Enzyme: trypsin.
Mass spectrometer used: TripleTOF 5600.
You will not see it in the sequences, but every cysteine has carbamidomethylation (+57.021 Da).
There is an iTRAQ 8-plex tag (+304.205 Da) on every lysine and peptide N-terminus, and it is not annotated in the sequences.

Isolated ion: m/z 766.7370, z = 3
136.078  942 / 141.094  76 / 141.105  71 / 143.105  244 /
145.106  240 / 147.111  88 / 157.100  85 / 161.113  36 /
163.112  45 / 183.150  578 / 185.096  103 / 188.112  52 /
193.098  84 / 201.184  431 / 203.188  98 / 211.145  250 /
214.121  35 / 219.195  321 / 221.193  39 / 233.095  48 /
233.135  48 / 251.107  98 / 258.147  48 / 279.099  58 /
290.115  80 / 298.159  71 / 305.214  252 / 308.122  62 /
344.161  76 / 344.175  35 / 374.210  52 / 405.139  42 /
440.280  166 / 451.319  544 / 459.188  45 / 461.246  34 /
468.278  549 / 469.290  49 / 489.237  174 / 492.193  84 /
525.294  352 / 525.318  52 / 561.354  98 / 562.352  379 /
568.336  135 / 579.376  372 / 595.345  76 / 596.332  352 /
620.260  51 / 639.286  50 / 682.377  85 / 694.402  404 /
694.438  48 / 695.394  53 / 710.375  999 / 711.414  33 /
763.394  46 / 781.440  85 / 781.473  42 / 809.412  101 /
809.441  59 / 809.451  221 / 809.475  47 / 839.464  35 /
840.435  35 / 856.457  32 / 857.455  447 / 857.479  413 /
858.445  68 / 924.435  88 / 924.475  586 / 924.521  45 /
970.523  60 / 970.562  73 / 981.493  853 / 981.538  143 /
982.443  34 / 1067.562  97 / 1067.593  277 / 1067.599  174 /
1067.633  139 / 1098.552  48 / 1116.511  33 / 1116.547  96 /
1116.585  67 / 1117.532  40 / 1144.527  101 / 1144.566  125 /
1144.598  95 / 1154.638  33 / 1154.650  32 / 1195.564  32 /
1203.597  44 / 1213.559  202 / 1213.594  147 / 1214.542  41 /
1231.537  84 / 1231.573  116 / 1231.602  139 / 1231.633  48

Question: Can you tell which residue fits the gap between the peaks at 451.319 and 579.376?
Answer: The distance between the peaks is 128.057, which fits the residue mass of glutamine (Q), 128.059.

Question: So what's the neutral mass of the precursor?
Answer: Applying (m/z − 1.00728) × 3 yields 2297.189 Da.

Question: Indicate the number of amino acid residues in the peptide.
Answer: 15 residues.

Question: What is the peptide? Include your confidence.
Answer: {"YGANVDGYSPIYDQK": "99%"}

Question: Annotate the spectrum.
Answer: {"451.319": "y1", "579.376": "y2", "694.402": "y3", "857.455": "y4", "970.562": "y5", "1067.599": "y6", "1154.638": "y7", "468.278": "b1", "525.294": "b2", "596.332": "b3", "710.375": "b4", "809.441": "b5", "924.475": "b6", "981.493": "b7", "1144.566": "b8", "1231.602": "b9", "562.352": "y2-NH3", "839.464": "y4-H2O", "840.435": "y4-NH3", "1213.594": "b9-H2O", "1214.542": "b9-NH3", "440.280": "a1", "568.336": "a3", "682.377": "a4", "1203.597": "a9", "183.150": "int PI-CO", "211.145": "int PI", "279.099": "int YD", "290.115": "int GYS-H2O", "308.122": "int GYS", "374.210": "int PIY", "489.237": "int PIYD", "136.078": "immonium Y", "305.214": "cleaved tag"}

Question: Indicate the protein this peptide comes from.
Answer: Photosystem II 10 kDa polypeptide, chloroplastic (Q2PXN6), residues 73 to 87.

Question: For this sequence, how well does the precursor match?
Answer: The theoretical m/z is 766.7336, which gives an error of +4.4 ppm.